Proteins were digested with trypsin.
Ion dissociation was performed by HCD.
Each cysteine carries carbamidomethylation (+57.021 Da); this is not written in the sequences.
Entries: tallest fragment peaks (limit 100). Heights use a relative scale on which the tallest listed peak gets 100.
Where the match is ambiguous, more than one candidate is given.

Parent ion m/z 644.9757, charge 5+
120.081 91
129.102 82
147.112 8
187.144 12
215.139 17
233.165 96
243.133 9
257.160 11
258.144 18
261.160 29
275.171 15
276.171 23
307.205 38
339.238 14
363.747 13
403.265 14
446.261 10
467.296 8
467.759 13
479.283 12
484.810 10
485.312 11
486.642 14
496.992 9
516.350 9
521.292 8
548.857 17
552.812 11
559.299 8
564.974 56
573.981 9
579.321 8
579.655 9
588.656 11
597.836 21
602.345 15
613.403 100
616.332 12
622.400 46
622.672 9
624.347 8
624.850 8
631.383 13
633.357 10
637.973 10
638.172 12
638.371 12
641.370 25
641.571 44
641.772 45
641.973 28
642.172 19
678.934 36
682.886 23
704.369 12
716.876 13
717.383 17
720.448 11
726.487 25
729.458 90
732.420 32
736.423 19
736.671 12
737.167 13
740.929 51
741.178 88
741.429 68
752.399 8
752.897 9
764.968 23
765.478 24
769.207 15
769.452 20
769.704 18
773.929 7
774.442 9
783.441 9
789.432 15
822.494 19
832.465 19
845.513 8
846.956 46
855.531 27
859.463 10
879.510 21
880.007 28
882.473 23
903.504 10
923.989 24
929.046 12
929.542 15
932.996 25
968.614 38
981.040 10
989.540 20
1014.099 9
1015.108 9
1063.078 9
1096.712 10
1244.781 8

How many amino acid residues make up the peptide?
It contains 28 residues.

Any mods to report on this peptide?
No, nothing to report.

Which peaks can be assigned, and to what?
147.112 -> y1 | 275.171 -> y2 | 403.265 -> y3 | 516.350 -> y4 | 613.403 -> y5 | 307.205 -> y5^2 | 726.487 -> y6 | 363.747 -> y6^2 | 855.531 -> y7 | 968.614 -> y8 | 484.810 -> y8^2 | 1096.712 -> y9 | 548.857 -> y9^2 | 622.400 -> y10^2 | 678.934 -> y11^2 | 729.458 -> y12^2 | 486.642 -> y12^3 | 764.968 -> y13^2 | 822.494 -> y14^2 | 879.510 -> y15^2 | 929.046 -> y16^2 | 1014.099 -> y18^2 | 261.160 -> b2 | 704.369 -> b6 | 832.465 -> b7 | 903.504 -> b8 | 597.836 -> b10^2 | 633.357 -> b11^2 | 682.886 -> b12^2 | 732.420 -> b13^2 | 846.956 -> b15^2 | 564.974 -> b15^3 | 882.473 -> b16^2 | 588.656 -> b16^3 | 932.996 -> b17^2 | 989.540 -> b18^2 | 1063.078 -> b19^2 | 129.102 -> y1-18 | 257.160 -> y2-18 | 258.144 -> y2-17 | 720.448 -> y12-18^2 | 624.347 -> b11-18^2 | 923.989 -> b17-18^2 | 233.165 -> a2 | 641.370 -> precursor-18^5 | 641.571 -> precursor-17^5 | 187.144 -> int(LT-28) | 215.139 -> int(LT) | 243.133 -> int(LE) | 276.171 -> int(FK) | 339.238 -> int(PLK) | 467.296 -> int(PLKQ) | 120.081 -> immonium F | 485.312 -> y8^2 iso1 | 624.850 -> b11-18^2 iso1 | 641.772 -> precursor-17^5 iso1 | 641.973 -> precursor-17^5 iso2 | 642.172 -> precursor-17^5 iso3 | 880.007 -> y15^2 iso1 | 929.542 -> y16^2 iso1

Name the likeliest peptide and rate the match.
FLTARDKAYKAVVNDATIFKLELPLKQK (99%)

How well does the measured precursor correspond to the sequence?
The computed m/z is 644.9749; the error is therefore +1.2 ppm.

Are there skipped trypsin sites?
Missed after R5, K7, K10, K20 and K26; count 5.

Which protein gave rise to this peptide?
Cullin-5 (CUL5, Q93034), residues 365 to 392.